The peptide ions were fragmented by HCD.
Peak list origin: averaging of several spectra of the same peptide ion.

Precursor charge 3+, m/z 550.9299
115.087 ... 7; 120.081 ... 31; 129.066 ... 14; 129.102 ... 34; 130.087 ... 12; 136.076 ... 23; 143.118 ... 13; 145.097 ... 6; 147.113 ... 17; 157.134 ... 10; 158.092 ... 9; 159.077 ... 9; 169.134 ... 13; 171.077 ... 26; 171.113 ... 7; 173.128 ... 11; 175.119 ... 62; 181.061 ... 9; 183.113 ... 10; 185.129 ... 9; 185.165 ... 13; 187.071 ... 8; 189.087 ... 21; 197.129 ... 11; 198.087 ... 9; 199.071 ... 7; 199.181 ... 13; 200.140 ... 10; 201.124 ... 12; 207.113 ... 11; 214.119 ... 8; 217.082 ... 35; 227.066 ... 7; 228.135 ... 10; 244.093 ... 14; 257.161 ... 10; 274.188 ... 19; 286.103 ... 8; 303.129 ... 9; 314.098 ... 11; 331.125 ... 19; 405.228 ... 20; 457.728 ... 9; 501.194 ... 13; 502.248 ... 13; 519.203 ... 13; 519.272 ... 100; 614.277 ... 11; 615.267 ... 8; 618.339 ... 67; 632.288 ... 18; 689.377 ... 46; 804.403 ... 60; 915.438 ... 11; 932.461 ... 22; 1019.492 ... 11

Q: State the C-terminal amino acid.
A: R = arginine.

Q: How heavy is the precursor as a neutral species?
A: That works out to 1649.768 Da: (m/z − 1.00728) × 3.

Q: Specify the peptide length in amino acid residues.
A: It contains 15 residues.

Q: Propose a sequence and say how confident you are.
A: TDSTNLSQDAVNMVR (confidence 0.99)

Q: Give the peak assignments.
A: 519.272 y4, 618.339 y5, 175.119 y1, 804.403 y7, 689.377 y6, 217.082 b2, 932.461 y8, 189.087 a2, 405.228 y3, 331.125 internal-SQD, 274.188 y2, 632.288 b6, 244.093 internal-QD, 502.248 y4-NH3, 143.118 internal-AV-CO, 501.194 b5-H2O, 519.203 b5, 201.124 internal-LS, 614.277 b6-H2O, 915.438 y8-NH3, 1019.492 y9, 173.128 internal-LS-CO, 200.140 internal-NL-CO, 183.113 internal-LS-H2O, 228.135 internal-NL, 257.161 y2-NH3, 457.728 y8-H2O++, 303.129 internal-STN, 158.092 y1-NH3, 159.077 internal-DA-CO, 214.119 internal-VN, 615.267 b6-NH3, 187.071 internal-DA, 286.103 b3-H2O, 199.071 b2-H2O, 171.113 internal-AV

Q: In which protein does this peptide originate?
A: DNA topoisomerase 1 (topA, P06612), residues 322 to 336.